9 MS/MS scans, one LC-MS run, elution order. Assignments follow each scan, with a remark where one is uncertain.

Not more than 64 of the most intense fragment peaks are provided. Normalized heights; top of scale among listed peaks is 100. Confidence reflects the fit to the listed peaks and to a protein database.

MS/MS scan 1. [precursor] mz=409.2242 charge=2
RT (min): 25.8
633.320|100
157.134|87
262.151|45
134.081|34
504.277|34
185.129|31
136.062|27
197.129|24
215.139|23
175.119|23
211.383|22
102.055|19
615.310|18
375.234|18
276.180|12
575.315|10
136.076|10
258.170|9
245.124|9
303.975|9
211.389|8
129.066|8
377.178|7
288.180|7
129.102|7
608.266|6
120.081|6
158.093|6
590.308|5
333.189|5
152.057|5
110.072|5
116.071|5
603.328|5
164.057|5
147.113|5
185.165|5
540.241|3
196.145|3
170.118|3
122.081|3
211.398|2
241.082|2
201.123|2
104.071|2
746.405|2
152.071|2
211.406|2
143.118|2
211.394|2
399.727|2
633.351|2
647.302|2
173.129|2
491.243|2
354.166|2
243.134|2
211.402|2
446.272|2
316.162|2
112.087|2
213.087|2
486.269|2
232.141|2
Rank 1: ALEELSR
How sure: 50%
Other candidates: ALEEISR (prob. 50%)
The I/L forms fit the peaks equally well.
Labelled peaks under the best match: 102.055 (immonium E) | 112.087 (immonium R-NH3) | 157.134 (a(2)) | 158.093 (y(1)-NH3) | 173.129 (int(LS-CO)) | 175.119 (y(1)) | 185.129 (b(2)) | 201.123 (int(LS)) | 215.139 (int(LE-CO)) | 243.134 (int(LE)) | 245.124 (y(2)-NH3) | 262.151 (y(2)) | 375.234 (y(3)) | 486.269 (y(4)-H2O) | 504.277 (y(4)) | 615.310 (y(5)-H2O) | 633.320 (y(5)) | 746.405 (y(6))

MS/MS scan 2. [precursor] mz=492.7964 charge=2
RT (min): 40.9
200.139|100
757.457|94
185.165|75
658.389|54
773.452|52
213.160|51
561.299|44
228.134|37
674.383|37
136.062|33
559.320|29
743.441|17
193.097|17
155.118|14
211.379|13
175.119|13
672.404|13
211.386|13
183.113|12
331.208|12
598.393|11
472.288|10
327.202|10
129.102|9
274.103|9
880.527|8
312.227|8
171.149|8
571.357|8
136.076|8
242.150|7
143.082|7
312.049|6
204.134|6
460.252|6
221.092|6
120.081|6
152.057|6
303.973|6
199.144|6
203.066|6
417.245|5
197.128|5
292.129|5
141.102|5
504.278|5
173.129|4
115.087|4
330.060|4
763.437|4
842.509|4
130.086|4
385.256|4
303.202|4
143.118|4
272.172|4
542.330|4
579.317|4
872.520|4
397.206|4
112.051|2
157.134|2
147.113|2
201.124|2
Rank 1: NIVVVEGVR
How sure: 99%
Other candidates: none found
Molecular formula: C43H77N13O13
Intensity explained: 36%
Cleavages seen: 6 of 8
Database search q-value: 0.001
Labelled peaks: 175.119 (y(1)) | 200.139 (a(2)) | 228.134 (b(2)) | 327.202 (b(3)) | 331.208 (y(3)) | 460.252 (y(4)) | 559.320 (y(5)) | 658.389 (y(6)) | 757.457 (y(7))
Probable co-eluting peptide: LVVLGSGGVGK, charge 2, m/z 493.31; its peaks: 147.113 (y(1)) | 204.134 (y(2)) | 213.160 (b(2)) | 303.202 (y(3)) | 312.227 (b(3)) | 417.245 (y(5)) | 504.278 (y(6)) | 561.299 (y(7)) | 674.383 (y(8)) | 773.452 (y(9)) | 872.520 (y(10))

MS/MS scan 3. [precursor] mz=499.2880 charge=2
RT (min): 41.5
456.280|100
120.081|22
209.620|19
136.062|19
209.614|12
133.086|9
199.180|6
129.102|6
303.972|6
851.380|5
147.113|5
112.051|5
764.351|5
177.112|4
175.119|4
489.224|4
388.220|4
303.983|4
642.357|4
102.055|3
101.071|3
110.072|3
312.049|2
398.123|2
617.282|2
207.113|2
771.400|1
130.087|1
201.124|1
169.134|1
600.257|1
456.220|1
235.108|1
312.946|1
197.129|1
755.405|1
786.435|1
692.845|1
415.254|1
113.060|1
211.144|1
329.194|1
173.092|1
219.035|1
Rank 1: unidentified

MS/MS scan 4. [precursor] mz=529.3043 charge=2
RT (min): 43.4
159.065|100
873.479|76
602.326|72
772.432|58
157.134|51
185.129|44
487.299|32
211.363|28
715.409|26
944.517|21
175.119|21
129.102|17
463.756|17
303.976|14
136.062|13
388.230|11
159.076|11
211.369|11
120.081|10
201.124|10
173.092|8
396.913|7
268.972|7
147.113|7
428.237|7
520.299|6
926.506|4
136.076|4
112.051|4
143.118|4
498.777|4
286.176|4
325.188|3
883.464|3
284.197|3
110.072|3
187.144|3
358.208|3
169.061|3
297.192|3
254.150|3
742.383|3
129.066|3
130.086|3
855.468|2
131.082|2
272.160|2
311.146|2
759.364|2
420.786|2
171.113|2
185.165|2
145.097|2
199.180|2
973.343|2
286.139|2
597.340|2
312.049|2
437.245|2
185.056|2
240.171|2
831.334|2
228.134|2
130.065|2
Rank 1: LATGLDVNVR
How sure: 99%
Other candidates: none found
Molecular formula: C45H80N14O15
Intensity explained: 63%
Cleavages seen: 8 of 9
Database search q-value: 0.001
Labelled peaks: 131.082 (int(TG-CO)) | 143.118 (int(GL-CO)) | 145.097 (int(AT-CO)) | 157.134 (a(2)) | 159.076 (int(TG)) | 171.113 (int(GL)) | 173.092 (int(AT)) | 175.119 (y(1)) | 185.129 (b(2)) | 254.150 (int(TGL-H2O)) | 272.160 (int(TGL)) | 286.139 (int(GLD)) | 286.176 (b(3)) | 325.188 (b(4)-H2O) | 358.208 (y(6) 2+) | 388.230 (y(3)) | 428.237 (y(8)-H2O 2+) | 437.245 (y(8) 2+) | 463.756 (y(9)-H2O 2+) | 487.299 (y(4)) | 520.299 (precursor-H2O 2+) | 602.326 (y(5)) | 715.409 (y(6)) | 772.432 (y(7)) | 855.468 (y(8)-H2O) | 873.479 (y(8)) | 926.506 (y(9)-H2O) | 944.517 (y(9))

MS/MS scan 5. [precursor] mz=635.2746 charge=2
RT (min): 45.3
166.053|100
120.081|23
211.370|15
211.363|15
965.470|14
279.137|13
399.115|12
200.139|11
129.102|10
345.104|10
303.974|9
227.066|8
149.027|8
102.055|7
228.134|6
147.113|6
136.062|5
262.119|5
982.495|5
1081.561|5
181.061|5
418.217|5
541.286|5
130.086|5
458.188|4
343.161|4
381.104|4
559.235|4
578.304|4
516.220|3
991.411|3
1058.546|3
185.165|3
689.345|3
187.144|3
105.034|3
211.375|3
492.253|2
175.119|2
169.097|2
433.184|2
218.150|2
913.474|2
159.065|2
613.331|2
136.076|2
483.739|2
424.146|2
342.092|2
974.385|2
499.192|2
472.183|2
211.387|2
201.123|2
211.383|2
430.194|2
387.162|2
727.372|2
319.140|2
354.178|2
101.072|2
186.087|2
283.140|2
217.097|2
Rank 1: no confident match

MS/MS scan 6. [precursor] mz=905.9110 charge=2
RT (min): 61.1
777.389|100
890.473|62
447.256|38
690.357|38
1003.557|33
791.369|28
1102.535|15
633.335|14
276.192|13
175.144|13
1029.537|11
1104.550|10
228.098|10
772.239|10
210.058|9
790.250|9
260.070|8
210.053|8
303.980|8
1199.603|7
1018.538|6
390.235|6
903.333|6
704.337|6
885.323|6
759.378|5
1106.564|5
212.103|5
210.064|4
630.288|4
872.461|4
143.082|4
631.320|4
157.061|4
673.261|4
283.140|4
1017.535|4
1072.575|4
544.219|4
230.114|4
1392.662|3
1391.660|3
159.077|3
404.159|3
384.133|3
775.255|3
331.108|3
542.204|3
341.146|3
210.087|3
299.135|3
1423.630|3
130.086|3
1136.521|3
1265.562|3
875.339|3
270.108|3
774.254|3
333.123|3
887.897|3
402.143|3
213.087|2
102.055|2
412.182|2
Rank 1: not identified

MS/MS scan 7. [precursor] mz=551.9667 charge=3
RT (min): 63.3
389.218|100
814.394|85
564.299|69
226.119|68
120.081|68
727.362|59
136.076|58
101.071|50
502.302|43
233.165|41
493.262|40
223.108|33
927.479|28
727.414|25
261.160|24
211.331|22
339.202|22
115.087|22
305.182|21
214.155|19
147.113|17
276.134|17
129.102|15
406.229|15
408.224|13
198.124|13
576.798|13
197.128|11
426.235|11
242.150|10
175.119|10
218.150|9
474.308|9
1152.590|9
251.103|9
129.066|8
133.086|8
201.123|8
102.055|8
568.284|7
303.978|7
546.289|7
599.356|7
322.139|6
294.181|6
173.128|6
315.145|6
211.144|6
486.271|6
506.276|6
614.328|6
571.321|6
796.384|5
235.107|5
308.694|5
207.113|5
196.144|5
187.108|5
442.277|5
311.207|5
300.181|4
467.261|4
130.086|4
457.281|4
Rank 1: LFQIPQISYASTSAK
How sure: 99%
Other candidates: none found
Molecular formula: C76H120N18O23
Intensity explained: 86%
Cleavages seen: 13 of 14
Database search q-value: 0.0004
Labelled peaks: 101.071 (immonium Q) | 120.081 (immonium F) | 129.102 (y(1)-H2O) | 130.086 (y(1)-NH3) | 136.076 (immonium Y) | 147.113 (y(1)) | 198.124 (int(PQ-CO)) | 201.123 (y(2)-NH3) | 207.113 (int(YA-CO)) | 211.144 (int(IP)) | 214.155 (int(QI-CO)) | 218.150 (y(2)) | 223.108 (int(SY-CO)) | 226.119 (int(PQ)) | 233.165 (a(2)) | 235.107 (int(YA)) | 242.150 (int(QI)) | 251.103 (int(SY)) | 261.160 (b(2)) | 276.134 (int(FQ)) | 305.182 (y(3)) | 322.139 (int(SYA)) | 339.202 (int(QIP)) | 389.218 (b(3)) | 406.229 (y(4)) | 426.235 (int(PQIS)) | 467.261 (int(QIPQ)) | 474.308 (a(4)) | 486.271 (int(FQIP)) | 493.262 (y(5)) | 502.302 (b(4)) | 546.289 (precursor-NH3 3+) | 564.299 (y(6)) | 568.284 (y(11)-NH3 2+) | 576.798 (y(11) 2+) | 599.356 (b(5)) | 727.362 (y(7)) | 727.414 (b(6)) | 796.384 (y(8)-H2O) | 814.394 (y(8)) | 927.479 (y(9)) | 1152.590 (y(11))

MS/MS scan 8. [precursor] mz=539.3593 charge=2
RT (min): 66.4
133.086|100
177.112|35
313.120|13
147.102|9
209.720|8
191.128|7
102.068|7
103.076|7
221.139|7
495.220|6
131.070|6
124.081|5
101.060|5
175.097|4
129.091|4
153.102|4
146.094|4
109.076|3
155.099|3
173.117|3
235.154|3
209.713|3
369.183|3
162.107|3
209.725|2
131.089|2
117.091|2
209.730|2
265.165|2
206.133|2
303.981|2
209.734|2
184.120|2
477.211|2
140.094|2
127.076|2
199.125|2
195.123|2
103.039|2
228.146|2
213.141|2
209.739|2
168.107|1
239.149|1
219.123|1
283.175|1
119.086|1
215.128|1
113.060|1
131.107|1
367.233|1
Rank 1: no peptide assigned

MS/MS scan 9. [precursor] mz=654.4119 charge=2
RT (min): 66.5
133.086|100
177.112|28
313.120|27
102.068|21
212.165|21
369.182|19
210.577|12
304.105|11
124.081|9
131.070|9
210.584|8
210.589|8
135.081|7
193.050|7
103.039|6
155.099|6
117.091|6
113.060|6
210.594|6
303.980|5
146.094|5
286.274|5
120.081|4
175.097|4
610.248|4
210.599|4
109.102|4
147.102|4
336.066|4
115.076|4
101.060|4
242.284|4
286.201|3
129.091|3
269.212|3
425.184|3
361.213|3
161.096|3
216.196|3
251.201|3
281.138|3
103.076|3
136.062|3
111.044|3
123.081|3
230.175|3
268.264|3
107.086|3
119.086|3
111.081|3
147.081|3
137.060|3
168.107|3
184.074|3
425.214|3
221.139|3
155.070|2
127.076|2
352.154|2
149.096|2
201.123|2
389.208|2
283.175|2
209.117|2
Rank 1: unknown

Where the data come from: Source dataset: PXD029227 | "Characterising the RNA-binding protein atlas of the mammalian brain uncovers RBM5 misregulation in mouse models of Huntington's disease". The sample comes from Mus musculus. Experimental condition: material: brain hemisphere dissociated cells; genotype: wild type (R6/2 littermate); treatment: not cross-linked; extract: oligo(dT) pull-down of RNA-bound peptides; method: Q Exactive HF, C18 nanoLC, DDA. The peptides come from proteins digested with trypsin. Fragmentation type: HCD.